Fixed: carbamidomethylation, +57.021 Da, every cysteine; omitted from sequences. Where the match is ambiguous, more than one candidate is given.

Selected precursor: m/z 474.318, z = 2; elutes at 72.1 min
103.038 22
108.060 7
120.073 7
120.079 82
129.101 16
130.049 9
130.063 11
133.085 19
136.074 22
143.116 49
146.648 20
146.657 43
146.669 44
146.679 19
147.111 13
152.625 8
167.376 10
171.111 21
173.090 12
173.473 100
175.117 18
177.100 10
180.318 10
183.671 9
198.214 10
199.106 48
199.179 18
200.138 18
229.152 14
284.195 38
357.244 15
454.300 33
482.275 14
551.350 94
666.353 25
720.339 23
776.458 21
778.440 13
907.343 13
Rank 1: GLLLPPPLK
ID confidence: 0.99
Backbone bonds with an ion: 6 of 8 | Measured neutral mass: 946.621 Da
What each peak is: 129.10 = y1-H2O+ | 143.12 = a2+ | 147.11 = y1+ | 171.11 = b2+ | 284.20 = b3+ | 357.24 = y3+ | 454.30 = y4+ | 551.35 = y5+

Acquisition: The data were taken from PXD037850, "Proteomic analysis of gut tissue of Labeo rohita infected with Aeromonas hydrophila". The sample is from Labeo rohita. The sample: material: intestine tissue; treatment: vehicle (PBS injection); time: 48 hours post infection. Digestion of the proteins employed trypsin. Instrument used: Orbitrap Fusion. Fragmentation used: HCD.